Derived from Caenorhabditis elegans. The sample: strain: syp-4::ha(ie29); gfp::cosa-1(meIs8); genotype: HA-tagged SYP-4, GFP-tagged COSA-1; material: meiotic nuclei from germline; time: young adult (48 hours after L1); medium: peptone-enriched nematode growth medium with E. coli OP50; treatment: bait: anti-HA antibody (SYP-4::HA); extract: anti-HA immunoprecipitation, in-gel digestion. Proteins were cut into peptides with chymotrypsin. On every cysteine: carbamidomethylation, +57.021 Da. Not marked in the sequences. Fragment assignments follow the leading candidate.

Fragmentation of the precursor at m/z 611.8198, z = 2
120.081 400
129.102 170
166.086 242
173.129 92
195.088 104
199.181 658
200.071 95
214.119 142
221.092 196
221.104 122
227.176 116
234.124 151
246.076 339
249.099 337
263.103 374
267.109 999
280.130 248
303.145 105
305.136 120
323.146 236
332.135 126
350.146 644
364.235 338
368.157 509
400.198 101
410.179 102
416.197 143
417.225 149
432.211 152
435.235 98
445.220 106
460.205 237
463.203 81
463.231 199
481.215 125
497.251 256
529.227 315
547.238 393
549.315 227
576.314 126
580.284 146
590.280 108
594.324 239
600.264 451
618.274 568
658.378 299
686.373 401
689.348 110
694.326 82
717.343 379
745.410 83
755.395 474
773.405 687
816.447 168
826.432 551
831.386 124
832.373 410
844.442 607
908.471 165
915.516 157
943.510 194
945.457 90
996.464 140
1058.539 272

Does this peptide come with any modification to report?
Negative.

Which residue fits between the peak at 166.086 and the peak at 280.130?
The gap amounts to 114.044; the matching residue is asparagine (N) at residue mass 114.043.

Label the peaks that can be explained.
166.086 (y1); 280.130 (y2); 996.464 (y9); 227.176 (b2); 364.235 (b3); 549.315 (b5); 686.373 (b6); 773.405 (b7); 844.442 (b8); 943.510 (b9); 263.103 (y2-NH3); 755.395 (b7-H2O); 826.432 (b8-H2O); 199.181 (a2); 658.378 (a6); 745.410 (a7); 816.447 (a8); 915.516 (a9); 323.146 (HGQ internal); 410.179 (GQHS internal); 460.205 (HGQH internal); 120.081 (Imm-F)

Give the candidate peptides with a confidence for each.
IIHGQHSAVNF - 99%

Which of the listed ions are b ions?
b2, b3, b5, b6, b7, b8 and b9.

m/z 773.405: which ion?
The peak at m/z 773.405 belongs to b7, i.e. the first 7 residues (IIHGQHS), charge 1+.

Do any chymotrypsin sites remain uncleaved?
Missed cleavages: none.